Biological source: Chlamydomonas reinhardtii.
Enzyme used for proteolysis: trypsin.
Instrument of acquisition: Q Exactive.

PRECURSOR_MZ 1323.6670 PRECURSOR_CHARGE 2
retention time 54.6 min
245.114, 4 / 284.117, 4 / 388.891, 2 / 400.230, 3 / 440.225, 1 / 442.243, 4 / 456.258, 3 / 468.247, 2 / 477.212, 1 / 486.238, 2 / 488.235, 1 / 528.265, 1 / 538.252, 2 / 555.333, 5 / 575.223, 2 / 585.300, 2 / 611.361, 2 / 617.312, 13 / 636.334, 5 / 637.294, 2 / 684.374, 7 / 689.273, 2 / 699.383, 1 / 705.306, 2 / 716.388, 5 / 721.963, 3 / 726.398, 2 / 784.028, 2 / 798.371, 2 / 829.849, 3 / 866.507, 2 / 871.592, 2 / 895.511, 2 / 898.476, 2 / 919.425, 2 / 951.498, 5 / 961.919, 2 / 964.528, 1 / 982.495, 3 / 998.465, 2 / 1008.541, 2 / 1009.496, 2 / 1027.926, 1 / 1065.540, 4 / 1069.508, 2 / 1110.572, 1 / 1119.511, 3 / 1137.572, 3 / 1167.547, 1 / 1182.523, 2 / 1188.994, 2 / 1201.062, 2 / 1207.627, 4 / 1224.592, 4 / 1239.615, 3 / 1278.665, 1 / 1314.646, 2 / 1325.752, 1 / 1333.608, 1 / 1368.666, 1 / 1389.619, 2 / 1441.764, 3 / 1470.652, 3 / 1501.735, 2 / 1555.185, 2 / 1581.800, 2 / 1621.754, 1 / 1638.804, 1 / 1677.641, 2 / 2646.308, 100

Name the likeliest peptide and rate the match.
VVGWIEPLSEEEAAAGGPAFVFENK, probability 99%

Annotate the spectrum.
636.33 = y5 | 951.50 = y8 | 1065.54 = y10 | 1207.63 = y12 | 1278.67 = y13 | 1224.59 = y23(2+) | 442.24 = b4 | 555.33 = b5 | 684.37 = b6 | 1110.57 = b10 | 1239.62 = b11 | 1368.67 = b12 | 1581.80 = b15 | 1638.80 = b16 | 1314.65 = precursor-18(2+) | 2646.31 = precursor

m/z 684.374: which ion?
Ion b6 is the peak at m/z 684.374: the first 6 residues (VVGWIE), charge 1+.

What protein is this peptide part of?
Tr-type G domain-containing protein (CHLRE_11g467553v5, A0A2K3D792), residues 397 to 421.